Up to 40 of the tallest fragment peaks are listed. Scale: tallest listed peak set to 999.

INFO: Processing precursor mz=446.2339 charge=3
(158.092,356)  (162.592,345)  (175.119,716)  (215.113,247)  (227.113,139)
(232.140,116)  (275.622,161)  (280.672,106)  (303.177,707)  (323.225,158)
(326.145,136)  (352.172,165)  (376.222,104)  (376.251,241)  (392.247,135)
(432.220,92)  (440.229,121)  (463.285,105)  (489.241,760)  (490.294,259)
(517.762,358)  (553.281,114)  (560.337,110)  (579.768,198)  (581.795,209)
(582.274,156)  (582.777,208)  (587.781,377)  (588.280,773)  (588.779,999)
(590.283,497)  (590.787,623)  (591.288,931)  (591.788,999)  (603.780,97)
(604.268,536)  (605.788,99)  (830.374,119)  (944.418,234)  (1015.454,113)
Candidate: [TMTpro]-ANSRDGEAGR
Reliability: very high, 99%
Elemental formula: C46[13C]7H90N18[15N]2O20; Calculated mass: 1335.6816 Da; Error: -1.3 ppm; Protein: Rho guanine nucleotide exchange factor 2 (ARHGEF2, Q92974); Taxon: Homo sapiens; Order not fixed by the main ion series: S3-R4
Peak annotations:
  158.092 y1-17
  175.119 y1
  215.113 y2-17
  232.140 y2
  303.177 y3
  376.251 b1
  432.220 y4
  440.229 prec-18(3+)
  489.241 y5
  490.294 b2
  517.762 b7(2+)
  553.281 b8(2+)
  581.795 b9(2+)
  604.268 y6
  830.374 y8-17
  944.418 y9-17

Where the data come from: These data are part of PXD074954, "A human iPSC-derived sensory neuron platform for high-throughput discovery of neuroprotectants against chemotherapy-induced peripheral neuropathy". Organism: Homo sapiens. Sample conditions: run type: fraction series; extract: Fe-NTA phosphopeptide enrichment; fraction: 17. Proteins were digested with trypsin. Run on Orbitrap Ascend, fragmented with HCD.